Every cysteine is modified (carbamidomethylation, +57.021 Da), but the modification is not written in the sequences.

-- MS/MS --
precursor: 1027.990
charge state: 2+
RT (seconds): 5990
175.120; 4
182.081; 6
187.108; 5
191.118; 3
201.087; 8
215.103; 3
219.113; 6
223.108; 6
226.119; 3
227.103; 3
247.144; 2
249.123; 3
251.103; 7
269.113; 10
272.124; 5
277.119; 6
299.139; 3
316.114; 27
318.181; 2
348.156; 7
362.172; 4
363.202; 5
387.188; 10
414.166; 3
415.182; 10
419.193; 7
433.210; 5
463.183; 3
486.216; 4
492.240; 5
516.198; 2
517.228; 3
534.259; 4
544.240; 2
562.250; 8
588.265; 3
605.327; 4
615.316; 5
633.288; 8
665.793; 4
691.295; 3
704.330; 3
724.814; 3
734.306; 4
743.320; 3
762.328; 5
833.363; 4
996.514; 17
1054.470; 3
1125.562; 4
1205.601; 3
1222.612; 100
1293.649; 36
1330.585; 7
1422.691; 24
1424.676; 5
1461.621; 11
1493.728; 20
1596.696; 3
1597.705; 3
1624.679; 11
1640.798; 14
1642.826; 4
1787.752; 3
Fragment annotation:
mz,ion
175.120,y1
363.202,y3
492.240,y4
605.327,y5
996.514,y8
1125.562,y9
1222.612,y10
1293.649,y11
1422.691,y12
1493.728,y13
1640.798,y14
201.087,b2
316.114,b3
415.182,b4
562.250,b5
633.288,b6
762.328,b7
833.363,b8
544.240,b5-H2O
387.188,a4
534.259,a5
187.108,int(DV-CO)
191.118,int(FA-CO)
215.103,int(DV)
219.113,int(FA)
227.103,int(PE)
247.144,int(VF)
272.124,int(AEA)
318.181,int(VFA)
348.156,int(FAE)
362.172,int(DVF)
419.193,int(FAEA)
433.210,int(DVFA)
Proposed peptides:
1) AEDVFAEAPEPFFIESTR - 99%
Modifications: none | Calculated monoisotopic mass: 2053.9633 Da | Matched intensity: 73% | Bonds covered: 13 of 17 | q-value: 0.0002
Apparently also in the isolation window: FEMTPHPVEFDMYYSY [z=2] - y1 182.081, y2 269.113, b2 277.119, b6 743.320, b11 1330.585, b12 1461.621, b13 1624.679, b14 1787.752

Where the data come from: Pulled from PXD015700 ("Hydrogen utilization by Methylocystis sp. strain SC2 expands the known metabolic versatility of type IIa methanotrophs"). Sample species: Methylocystis hydrogenophila. The study tests whether the type IIa methanotroph Methylocystis sp. strain SC2 can use hydrogen together with methane to raise biomass and protein yield. Cultures were grown at different CH4/O2 ratios with or without added H2, and their proteomes were compared by label-free proteomics. Conditions of this sample: strain: SC2; material: cells. Enzyme: trypsin. Spectra from Q Exactive.